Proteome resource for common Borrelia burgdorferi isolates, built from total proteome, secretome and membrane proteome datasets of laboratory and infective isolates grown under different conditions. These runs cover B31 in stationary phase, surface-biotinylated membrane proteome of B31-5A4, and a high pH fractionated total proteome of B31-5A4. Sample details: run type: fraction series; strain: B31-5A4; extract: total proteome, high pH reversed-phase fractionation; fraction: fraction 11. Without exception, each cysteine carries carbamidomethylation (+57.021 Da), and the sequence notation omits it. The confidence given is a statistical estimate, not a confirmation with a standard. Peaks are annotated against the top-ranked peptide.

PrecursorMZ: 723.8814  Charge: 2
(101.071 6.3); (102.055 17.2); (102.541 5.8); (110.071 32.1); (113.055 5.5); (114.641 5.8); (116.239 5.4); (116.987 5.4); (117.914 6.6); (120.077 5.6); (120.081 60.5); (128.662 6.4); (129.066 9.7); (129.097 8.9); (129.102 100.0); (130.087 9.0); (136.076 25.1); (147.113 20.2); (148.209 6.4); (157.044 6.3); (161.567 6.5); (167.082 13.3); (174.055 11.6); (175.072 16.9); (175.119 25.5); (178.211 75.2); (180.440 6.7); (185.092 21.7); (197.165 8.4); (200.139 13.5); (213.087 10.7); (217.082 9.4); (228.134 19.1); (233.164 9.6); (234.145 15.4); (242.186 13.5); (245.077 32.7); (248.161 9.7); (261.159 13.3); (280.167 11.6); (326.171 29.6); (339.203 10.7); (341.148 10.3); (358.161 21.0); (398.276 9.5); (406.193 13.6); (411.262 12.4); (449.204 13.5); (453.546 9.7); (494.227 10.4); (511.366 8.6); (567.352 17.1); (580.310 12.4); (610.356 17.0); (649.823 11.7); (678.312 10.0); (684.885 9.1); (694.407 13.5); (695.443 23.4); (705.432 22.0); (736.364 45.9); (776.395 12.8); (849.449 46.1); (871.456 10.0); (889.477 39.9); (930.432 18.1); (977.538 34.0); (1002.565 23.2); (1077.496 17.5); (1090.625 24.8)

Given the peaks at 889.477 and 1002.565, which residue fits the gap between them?
Taking the difference yields 113.088, in agreement with leucine or isoleucine (L/I), residue mass 113.084.

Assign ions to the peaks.
y7	889.48
b2	245.08
y1	175.12
y8	1002.57
b3	358.16
a1	102.06
y6	776.40
y7-H2O	871.46
a2	217.08

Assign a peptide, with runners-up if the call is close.
  [+42.0106]-SDLSLLKENETR | very likely, 90%